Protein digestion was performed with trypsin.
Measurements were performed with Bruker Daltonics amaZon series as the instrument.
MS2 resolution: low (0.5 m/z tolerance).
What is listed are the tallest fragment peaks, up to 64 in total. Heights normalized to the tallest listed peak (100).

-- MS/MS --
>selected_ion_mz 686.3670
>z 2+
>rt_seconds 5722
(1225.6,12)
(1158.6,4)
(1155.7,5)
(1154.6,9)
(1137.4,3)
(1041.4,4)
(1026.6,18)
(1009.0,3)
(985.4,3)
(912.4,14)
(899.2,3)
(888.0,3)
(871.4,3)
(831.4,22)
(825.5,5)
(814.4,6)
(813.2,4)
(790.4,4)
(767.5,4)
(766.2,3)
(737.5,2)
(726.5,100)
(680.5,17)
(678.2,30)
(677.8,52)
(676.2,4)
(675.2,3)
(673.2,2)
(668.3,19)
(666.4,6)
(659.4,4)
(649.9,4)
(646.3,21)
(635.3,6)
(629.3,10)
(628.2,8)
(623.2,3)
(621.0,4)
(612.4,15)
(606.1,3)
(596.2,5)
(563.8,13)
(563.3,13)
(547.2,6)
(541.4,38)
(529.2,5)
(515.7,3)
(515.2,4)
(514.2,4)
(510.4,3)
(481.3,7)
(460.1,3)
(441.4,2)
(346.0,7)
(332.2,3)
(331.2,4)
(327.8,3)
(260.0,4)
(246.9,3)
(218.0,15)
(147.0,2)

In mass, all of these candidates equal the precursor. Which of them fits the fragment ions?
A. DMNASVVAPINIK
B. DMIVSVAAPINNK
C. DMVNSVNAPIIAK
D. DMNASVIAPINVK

Candidate C, DMVNSVNAPIIAK. Matches among the b and y ions: 7 for A, 5 for B, 21 for C and 6 for D.

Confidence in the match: 99%
Annotation:
- 147.0: y1
- 218.0: y2
- 331.2: y3
- 346.0: b3
- 460.1: b4
- 529.2: b5-18
- 541.4: y5
- 547.2: b5
- 563.8: y11^2
- 612.4: y6
- 628.2: b6-18
- 629.3: b6-17
- 646.3: b6
- 677.8: p-18^2
- 678.2: p-17^2
- 726.5: y7
- 814.4: b8-17
- 825.5: y8
- 831.4: b8
- 912.4: y9
- 1026.6: y10
- 1041.4: b10
- 1137.4: b11-17
- 1154.6: b11
- 1155.7: b11 isotope
- 1225.6: b12